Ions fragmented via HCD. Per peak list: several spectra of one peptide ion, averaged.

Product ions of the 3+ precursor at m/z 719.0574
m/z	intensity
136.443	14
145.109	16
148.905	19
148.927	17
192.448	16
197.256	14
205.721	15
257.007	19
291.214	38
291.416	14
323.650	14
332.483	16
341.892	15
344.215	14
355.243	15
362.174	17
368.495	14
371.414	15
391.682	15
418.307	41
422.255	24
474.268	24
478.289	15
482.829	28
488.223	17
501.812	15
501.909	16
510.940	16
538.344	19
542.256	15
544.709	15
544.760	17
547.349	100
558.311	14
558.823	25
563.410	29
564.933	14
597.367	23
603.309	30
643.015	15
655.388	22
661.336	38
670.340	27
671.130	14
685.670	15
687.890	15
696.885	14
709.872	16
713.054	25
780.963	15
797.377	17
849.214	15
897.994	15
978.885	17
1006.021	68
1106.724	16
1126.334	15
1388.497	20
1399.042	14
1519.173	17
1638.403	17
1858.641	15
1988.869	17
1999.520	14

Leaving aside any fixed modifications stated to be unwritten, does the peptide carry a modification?
Yes, namely an iTRAQ 4-plex tag on the N-terminus, an iTRAQ 4-plex tag on K11, an iTRAQ 4-plex tag on K12 and an iTRAQ 4-plex tag on K13.

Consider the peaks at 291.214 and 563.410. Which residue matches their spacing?
That is a gap of 272.196, so it matches lysine (K) with an iTRAQ 4-plex tag (residue mass 272.197).

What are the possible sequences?
[+144.1021]-SELENETDEEK[+144.1021]K[+144.1021]K[+144.1021] [0.99]

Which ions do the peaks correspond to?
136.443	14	unassigned
145.109	16	tag ion
148.905	19	unassigned
148.927	17	unassigned
192.448	16	unassigned
197.256	14	unassigned
205.721	15	unassigned
257.007	19	unassigned
291.214	38	y1
291.416	14	unassigned
323.650	14	unassigned
332.483	16	unassigned
341.892	15	unassigned
344.215	14	unassigned
355.243	15	unassigned
362.174	17	unassigned
368.495	14	unassigned
371.414	15	unassigned
391.682	15	unassigned
418.307	41	y3(2+)
422.255	24	unassigned
474.268	24	b3
478.289	15	unassigned
482.829	28	y4(2+)
488.223	17	unassigned
501.812	15	unassigned
501.909	16	unassigned
510.940	16	unassigned
538.344	19	y5-H2O(2+)
542.256	15	unassigned
544.709	15	unassigned
544.760	17	unassigned
547.349	100	y5(2+)
558.311	14	unassigned
558.823	25	unassigned
563.410	29	y2
564.933	14	unassigned
597.367	23	unassigned
603.309	30	b4
643.015	15	unassigned
655.388	22	y7(2+)
661.336	38	unassigned
670.340	27	unassigned
671.130	14	unassigned
685.670	15	unassigned
687.890	15	unassigned
696.885	14	unassigned
709.872	16	unassigned
713.054	25	p-H2O(3+)
780.963	15	unassigned
797.377	17	unassigned
849.214	15	unassigned
897.994	15	y11(2+)
978.885	17	unassigned
1006.021	68	unassigned
1106.724	16	unassigned
1126.334	15	unassigned
1388.497	20	unassigned
1399.042	14	unassigned
1519.173	17	unassigned
1638.403	17	unassigned
1858.641	15	unassigned
1988.869	17	unassigned
1999.520	14	unassigned